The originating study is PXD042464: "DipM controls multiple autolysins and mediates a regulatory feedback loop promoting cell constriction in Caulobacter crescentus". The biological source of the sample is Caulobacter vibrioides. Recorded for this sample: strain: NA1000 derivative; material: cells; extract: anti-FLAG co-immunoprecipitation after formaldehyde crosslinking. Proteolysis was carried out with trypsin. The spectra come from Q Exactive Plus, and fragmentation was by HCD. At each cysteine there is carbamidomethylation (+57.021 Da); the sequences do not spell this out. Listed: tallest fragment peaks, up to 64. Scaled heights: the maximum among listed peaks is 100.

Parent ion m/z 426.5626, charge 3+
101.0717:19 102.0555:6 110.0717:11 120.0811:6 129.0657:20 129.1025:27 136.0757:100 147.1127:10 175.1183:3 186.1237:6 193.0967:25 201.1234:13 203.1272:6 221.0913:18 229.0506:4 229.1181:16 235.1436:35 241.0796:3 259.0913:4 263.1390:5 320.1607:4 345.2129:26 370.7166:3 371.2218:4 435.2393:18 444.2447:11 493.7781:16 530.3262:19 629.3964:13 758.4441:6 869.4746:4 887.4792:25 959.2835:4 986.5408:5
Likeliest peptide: AGYVEEVGKPTK 0.99
Elemental formula: C57H92N14O19
Calculated monoisotopic mass: 1276.6663 Da
Matched intensity: 92%
Taxon: Caulobacter vibrioides
Neutral mass: 1276.666 Da
Residues the ladder does not order: A1-G2, G8-K9, P10-T11
Identified fragments: y1 147.1127 | y3 345.2129 | y5 530.3262 | y6 629.3964 | y7 758.4441 | y8 887.4792 | y8^2+ 444.2447 | y9 986.5408 | y9^2+ 493.7781 | b2 129.0657 | y1-H2O 129.1025 | y7-H2O^2+ 370.7166 | y8-H2O 869.4746 | y8-H2O^2+ 435.2393 | a2 101.0717 | internal GK 186.1237 | internal GY-CO 193.0967 | internal VE-CO 201.1234 | internal GY 221.0913 | internal VE 229.1181 | internal YV-CO 235.1436 | internal EE-H2O 241.0796 | internal EE 259.0913 | internal YV 263.1390 | internal GYV 320.1607 | imm. E 102.0555 | imm. Y 136.0757